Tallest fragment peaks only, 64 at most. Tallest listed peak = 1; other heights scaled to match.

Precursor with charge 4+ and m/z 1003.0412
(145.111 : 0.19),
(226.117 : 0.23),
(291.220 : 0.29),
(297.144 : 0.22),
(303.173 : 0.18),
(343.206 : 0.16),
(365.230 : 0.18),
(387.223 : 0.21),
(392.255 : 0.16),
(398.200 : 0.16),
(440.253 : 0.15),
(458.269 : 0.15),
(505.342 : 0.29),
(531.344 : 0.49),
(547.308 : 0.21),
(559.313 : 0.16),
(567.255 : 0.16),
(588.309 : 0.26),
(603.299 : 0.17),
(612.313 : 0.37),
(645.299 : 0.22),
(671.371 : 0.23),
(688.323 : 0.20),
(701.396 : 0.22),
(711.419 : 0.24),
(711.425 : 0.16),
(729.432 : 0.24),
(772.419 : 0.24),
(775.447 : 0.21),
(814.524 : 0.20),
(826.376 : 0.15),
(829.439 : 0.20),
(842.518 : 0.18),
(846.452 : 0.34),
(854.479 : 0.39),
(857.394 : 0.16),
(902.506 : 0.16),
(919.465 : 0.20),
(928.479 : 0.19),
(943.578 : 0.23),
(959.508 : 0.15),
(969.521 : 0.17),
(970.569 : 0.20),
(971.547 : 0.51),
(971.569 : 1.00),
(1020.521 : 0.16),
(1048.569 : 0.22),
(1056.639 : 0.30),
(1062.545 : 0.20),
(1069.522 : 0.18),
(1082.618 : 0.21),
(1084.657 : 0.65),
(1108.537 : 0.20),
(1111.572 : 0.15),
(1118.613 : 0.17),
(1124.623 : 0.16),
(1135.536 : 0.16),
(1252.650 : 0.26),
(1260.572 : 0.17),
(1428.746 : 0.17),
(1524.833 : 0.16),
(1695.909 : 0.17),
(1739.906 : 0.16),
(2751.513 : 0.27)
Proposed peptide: [iTRAQ4plex]-K[iTRAQ4plex]NPTLEIPAGATVDVTFINTNK[iTRAQ4plex]GFGHSFDITK[iTRAQ4plex] - 90%
Theoretical neutral mass: 4008.1808 Da | Intensity explained: 38% | Bond coverage: 14 of 31 | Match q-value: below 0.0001 | Protein: Rusticyanin (rus, B7JAQ0) | Location: 92-123 | Residues whose order the peaks leave open: K1-N2, P3-T4, P8-D14, V15-N19, T20-N21, G23-F24, G25-H26, S27-D29
Peak identities:
y1	291.22
y2	392.26
y3	505.34
y6	854.48
y8	1048.57
y10	1252.65
y11	1524.83
y13	1739.91
b2	531.34
b4	729.43
b4^2	365.23
b5	842.52
b6	971.57
b7	1084.66
b14	1695.91
b4-18	711.43
a6	943.58
int. PAG	226.12
int. PAGAT	398.20

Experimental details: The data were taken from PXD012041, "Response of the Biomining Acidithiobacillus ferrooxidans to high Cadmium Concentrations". The origin of the sample is Acidithiobacillus ferrooxidans ATCC 53993. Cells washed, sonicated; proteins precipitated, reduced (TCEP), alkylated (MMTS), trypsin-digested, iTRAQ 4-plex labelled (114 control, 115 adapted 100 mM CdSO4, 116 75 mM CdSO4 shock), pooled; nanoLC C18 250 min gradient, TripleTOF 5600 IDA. Sample details: strain: ATCC 53993; material: cells; itraq mix: control (114), adapted to 100 mM CdSO4 (115), 60 min shock in 75 mM CdSO4 (116). Digestion was done with trypsin. Run on TripleTOF 5600.